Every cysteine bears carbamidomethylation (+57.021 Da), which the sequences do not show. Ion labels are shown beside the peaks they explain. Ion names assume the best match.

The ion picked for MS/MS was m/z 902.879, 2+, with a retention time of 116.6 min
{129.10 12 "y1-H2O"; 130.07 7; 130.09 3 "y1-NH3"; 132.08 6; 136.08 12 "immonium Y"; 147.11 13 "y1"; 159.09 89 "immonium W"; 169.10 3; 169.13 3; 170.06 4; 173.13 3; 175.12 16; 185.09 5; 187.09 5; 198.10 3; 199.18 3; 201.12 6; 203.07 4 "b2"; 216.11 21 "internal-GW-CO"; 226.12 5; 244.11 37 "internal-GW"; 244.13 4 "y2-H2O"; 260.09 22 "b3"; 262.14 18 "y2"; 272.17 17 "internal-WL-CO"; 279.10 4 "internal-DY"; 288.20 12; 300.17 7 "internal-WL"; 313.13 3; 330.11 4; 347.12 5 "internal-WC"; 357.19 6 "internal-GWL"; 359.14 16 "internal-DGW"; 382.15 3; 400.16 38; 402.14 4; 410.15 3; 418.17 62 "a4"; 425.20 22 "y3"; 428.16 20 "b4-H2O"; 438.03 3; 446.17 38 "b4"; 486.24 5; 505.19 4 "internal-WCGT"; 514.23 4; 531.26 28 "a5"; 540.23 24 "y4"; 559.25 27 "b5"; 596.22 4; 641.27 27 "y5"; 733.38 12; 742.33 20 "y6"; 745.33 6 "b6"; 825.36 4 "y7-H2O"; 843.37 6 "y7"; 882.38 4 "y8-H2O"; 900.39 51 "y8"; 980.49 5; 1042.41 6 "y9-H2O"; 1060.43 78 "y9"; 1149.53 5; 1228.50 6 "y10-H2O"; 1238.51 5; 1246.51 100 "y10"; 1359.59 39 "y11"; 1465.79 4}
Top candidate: SDGWLWCGTTTDYDK
Confidence: near certain, 99%
Other contenders: none
Share of listed intensity explained: 82%; Bond coverage: 13 of 14; Protein match: Macrophage mannose receptor 1 (Mrc1, Q61830); Taxon: Mus musculus; Precursor neutral mass: 1803.743 Da

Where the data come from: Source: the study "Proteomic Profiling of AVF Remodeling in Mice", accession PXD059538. Sample from Mus musculus. Conditions of this sample: material: inferior vena cava tissue; time: postoperative day 7. The digest was prepared with trypsin. These spectra were measured on Q Exactive HF.